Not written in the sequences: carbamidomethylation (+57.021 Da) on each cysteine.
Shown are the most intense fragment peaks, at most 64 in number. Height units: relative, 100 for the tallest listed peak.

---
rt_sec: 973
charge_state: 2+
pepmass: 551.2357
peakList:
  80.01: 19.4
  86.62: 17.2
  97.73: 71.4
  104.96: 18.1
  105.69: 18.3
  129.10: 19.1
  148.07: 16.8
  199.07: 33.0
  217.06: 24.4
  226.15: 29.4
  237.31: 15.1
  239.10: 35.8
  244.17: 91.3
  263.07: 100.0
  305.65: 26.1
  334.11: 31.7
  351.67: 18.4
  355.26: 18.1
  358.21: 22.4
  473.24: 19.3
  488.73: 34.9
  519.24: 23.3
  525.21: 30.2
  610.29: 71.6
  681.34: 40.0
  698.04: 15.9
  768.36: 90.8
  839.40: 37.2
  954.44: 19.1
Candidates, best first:
1) M(ox)DASAHDNPK	99%
Chemical formula: C43H68N14O18S; Calculated mass: 1100.4557 Da; Backbone bonds with an ion: 8 of 9; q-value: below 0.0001; Protein: WD repeat-containing protein 47 (Wdr47, Q8CGF6); Residues: 640-649; Observed mass: 1100.457 Da; Residues whose order the peaks leave open: P9-K10
Matched peaks: b2 = 263.07 | y2 = 244.17 | y7 = 768.36 | y5 = 610.29 | y6 = 681.34 | y8 = 839.40 | b2-CH4SO = 199.07 | b3 = 334.11 | y2-H2O = 226.15 | y5^2 = 305.65 | precursor-CH4SO^2 = 519.24 | y3 = 358.21 | y4 = 473.24 | y9 = 954.44 | y1-H2O = 129.10

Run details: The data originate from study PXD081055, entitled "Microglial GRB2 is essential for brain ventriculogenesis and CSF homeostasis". Organism(s): Mus musculus. The sample: material: whole brain; genotype: microglia-specific Grb2 knockout (Cx3cr1-Cre Grb2 fl/fl); health: hydrocephalus. Digest: trypsin. The fragmentation method was HCD, and the measurements were made on Q Exactive Plus.